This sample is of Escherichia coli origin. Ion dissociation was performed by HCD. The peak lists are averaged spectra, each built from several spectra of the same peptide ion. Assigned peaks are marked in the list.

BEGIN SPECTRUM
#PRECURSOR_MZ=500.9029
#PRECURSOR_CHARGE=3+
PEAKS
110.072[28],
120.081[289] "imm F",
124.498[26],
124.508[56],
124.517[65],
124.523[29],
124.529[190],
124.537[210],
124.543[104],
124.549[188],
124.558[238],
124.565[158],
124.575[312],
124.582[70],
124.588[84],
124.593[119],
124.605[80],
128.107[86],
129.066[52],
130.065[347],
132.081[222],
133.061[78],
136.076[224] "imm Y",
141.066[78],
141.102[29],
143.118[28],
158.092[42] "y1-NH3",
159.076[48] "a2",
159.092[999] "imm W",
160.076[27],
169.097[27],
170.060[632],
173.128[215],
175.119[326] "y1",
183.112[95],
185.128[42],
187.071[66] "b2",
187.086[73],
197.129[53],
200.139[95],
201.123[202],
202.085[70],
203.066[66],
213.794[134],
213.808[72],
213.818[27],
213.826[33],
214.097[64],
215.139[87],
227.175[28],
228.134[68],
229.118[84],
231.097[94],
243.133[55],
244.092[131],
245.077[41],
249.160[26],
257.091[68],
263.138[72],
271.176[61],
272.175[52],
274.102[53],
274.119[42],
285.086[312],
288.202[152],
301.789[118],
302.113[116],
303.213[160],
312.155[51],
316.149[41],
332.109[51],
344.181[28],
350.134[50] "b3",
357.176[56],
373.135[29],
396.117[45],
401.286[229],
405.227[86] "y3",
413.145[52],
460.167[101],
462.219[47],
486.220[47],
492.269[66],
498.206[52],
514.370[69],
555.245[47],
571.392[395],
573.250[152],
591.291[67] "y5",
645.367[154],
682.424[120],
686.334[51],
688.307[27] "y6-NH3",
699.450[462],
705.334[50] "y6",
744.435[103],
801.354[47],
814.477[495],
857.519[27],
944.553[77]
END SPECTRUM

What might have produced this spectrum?
ADYIWFNGEMVR, high

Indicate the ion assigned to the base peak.
m/z: 159.092 | Ion: imm W | Description: the immonium ion of tryptophan

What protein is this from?
Branched-chain-amino-acid aminotransferase (ilvE, P0AB80), residues 6 to 17.